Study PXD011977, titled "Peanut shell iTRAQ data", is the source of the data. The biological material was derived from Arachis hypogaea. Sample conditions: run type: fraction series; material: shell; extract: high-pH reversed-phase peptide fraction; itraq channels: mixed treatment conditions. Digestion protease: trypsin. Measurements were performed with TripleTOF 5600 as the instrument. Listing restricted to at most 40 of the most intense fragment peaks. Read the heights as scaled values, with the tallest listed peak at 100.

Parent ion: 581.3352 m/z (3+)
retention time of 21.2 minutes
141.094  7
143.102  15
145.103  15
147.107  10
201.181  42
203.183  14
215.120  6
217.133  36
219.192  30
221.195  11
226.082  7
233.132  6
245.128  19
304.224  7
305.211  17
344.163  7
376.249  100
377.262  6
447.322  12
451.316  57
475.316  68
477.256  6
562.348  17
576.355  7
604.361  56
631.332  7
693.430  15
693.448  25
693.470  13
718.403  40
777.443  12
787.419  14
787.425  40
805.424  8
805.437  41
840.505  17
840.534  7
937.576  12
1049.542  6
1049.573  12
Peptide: [+304.2054]-AVENSPFLEK[+304.2054] (99%)
Elemental formula: C65[13C]14H128N18[15N]2O23
Precursor error: -1.9 ppm
Backbone bonds with an ion: 8 of 9
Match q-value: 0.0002
Observed mass: 1740.984 Da
Order not shown by the fragments: L8-E9
Fragment annotation:
376.25 → b(1)
475.32 → b(2)
451.32 → y(1)
604.36 → b(3)
805.44 → b(5)
718.40 → b(4)
787.43 → b(5)-H2O
217.13 → internal-PF-CO
693.45 → y(3)
245.13 → internal-PF
305.21 → intact tag
840.51 → y(4)
562.35 → y(2)-H2O
447.32 → a(2)
937.58 → y(5)
777.44 → a(5)
576.36 → a(3)
1049.54 → b(7)